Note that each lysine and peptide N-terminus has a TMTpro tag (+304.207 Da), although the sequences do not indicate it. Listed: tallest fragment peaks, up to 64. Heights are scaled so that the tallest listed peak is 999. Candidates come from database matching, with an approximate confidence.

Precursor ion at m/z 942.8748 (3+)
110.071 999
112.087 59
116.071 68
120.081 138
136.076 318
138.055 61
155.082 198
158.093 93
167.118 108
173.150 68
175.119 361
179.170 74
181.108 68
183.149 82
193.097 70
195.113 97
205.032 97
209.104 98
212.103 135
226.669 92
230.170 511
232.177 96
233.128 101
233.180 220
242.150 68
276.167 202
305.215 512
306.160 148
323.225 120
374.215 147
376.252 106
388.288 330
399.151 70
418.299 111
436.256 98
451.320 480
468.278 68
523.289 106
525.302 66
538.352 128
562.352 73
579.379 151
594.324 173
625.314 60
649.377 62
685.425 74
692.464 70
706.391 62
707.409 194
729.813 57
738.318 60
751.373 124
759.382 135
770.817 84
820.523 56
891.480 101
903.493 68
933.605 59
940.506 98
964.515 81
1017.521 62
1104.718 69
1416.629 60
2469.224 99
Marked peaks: 305.215 = tag ion, 436.256 = b1, 451.320 = y1, 523.289 = b2, 562.352 = y2-NH3, 579.379 = y2, 594.324 = b3, 692.464 = y3, 707.409 = b4, 820.523 = y4, 933.605 = y5
Hits:
  MSALPKEQDDGILQIQK - 0.99
Mods: only the fixed ones
Chemical formula: C106[13C]21H215N25[15N]6O37S
Bonds covered: 9 of 16
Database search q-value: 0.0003
Precursor neutral mass: 2825.603 Da
Residues the ladder does not order: P5-I12

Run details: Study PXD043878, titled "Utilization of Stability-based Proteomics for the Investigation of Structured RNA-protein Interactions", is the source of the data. The sample derives from Homo sapiens. Recorded for this sample: strain: LNCaP; material: nuclear lysate. The digestion used trypsin. The instrument in this experiment was Orbitrap Exploris 480; ions were fragmented by HCD.